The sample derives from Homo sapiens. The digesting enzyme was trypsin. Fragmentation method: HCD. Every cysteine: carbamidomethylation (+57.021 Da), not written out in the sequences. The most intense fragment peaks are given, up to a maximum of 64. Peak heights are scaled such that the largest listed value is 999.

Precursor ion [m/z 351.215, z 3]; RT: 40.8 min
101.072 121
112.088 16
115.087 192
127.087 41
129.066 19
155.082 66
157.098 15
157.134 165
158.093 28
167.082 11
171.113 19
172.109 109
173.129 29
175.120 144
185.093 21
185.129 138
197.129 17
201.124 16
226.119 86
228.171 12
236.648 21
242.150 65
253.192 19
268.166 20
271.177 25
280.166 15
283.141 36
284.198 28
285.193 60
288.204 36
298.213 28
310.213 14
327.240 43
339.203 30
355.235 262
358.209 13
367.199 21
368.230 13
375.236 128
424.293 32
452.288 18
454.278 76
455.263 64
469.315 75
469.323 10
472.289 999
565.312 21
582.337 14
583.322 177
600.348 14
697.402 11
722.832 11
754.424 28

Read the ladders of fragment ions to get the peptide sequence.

At charge 3+, a precursor m/z of 351.215 gives a neutral mass of 1050.623 Da.

y series, read from the C-terminus, beginning at water plus a proton (19.018):
y1 175.120: +156.102 = R
y2 288.204: +113.084 = L/I
y3 375.236: +87.032 = S
y4 472.289: +97.053 = P
y5 600.348: +128.059 = Q
y6 697.402: +97.054 = P
y7 754.424: +57.022 = G
From the final y ion to the full peptide (MH+): 297.21 = unidentified residues

Reading the b ions from the N-terminus, with a proton (1.007) as the start:
b2 185.129: +184.122 = a gap that may be A + L/I (this step gives no order)
b3 298.213: +113.084 = L/I
b4 355.235: +57.022 = G
b5 452.288: +97.053 = P

What the steps support is [184.122]LGPQPSLR; they leave the rest open. Leu and Ile weigh the same, so both are written L.

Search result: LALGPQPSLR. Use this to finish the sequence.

184.122 Da is LA, whose residues add up to 184.121.
The peptide's calculated mass is 1050.619 Da.

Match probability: 99%
Fragment ions:
ion	m/z
Imm-Q	101.072
Imm-R-NH3	112.088
GP-CO internal	127.087
GP internal	155.082
PS-CO internal	157.098
a2	157.134
y1-NH3	158.093
PS-H2O internal	167.082
LG internal	171.113
SL-CO internal	173.129
y1	175.120
PS internal	185.093
b2	185.129
SL internal	201.124
PQ internal	226.119
y4++	236.648
ALG internal	242.150
LGP internal	268.166
y2-NH3	271.177
GPQ internal	283.141
y2	288.204
b3	298.213
a4	327.240
ALGP internal	339.203
b4	355.235
y3-NH3	358.209
y3	375.236
a5	424.293
b5	452.288
y4-H2O	454.278
y4-NH3	455.263
y4	472.289
y5-H2O	582.337
y5-NH3	583.322
y5	600.348
y6	697.402
y7	754.424